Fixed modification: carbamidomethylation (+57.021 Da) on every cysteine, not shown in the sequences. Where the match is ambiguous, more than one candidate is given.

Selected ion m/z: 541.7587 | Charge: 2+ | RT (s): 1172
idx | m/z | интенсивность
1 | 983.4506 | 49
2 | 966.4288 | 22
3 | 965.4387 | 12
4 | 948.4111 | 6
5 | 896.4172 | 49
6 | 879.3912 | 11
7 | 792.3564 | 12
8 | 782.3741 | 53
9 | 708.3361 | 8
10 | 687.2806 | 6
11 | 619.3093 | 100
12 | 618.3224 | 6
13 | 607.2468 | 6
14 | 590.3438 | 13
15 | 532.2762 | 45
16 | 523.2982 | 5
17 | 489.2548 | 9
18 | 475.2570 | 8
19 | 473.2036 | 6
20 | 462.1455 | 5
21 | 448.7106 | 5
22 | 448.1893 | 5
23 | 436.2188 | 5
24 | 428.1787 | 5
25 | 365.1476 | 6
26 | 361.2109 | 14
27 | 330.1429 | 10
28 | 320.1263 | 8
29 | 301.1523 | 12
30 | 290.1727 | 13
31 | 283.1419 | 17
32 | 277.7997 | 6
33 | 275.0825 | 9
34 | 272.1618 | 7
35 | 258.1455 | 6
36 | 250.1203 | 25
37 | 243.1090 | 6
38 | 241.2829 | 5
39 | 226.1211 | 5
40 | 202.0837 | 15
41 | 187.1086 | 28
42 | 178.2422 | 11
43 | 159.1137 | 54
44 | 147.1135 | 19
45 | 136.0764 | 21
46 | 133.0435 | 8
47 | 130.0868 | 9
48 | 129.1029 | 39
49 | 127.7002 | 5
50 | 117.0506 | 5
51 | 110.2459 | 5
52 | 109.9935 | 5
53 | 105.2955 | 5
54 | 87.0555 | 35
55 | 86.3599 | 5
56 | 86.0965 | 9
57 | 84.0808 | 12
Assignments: 147.1135: y1+, 290.1727: y2+, 361.2109: y3+, 475.2570: y4+, 532.2762: y5+, 619.3093: y6+, 782.3741: y7+, 896.4172: y8+, 448.7106: y8++, 983.4506: y9+, 187.1086: b2+, 301.1523: b3+, 129.1029: y1-H2O+, 130.0868: y1-NH3+, 272.1618: y2-H2O+, 879.3912: y8-NH3+, 965.4387: y9-H2O+, 966.4288: y9-NH3+, 283.1419: b3-H2O+, 159.1137: a2+, 202.0837: internal SN, 243.1090: internal GNA, 330.1429: internal SGNA, 365.1476: internal SNY, 84.0808: imm. K-NH3, 87.0555: imm. N, 136.0764: imm. Y
Sequences that fit: {"VSNYSGNAE(me)K": 0.90}
Mass error: -1.1 ppm
Precursor neutral mass: 1081.503 Da

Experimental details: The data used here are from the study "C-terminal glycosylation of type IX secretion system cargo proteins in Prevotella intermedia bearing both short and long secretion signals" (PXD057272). Organism(s): Prevotella intermedia ATCC 25611 = DSM 20706. Conditions of this sample: strain: ATCC 25611; medium: brain-heart infusion and tryptic soy broth with hemin, vitamin K and cysteine; time: 24 h growth. The proteins had been digested by trypsin. Acquired on Orbitrap Fusion Lumos.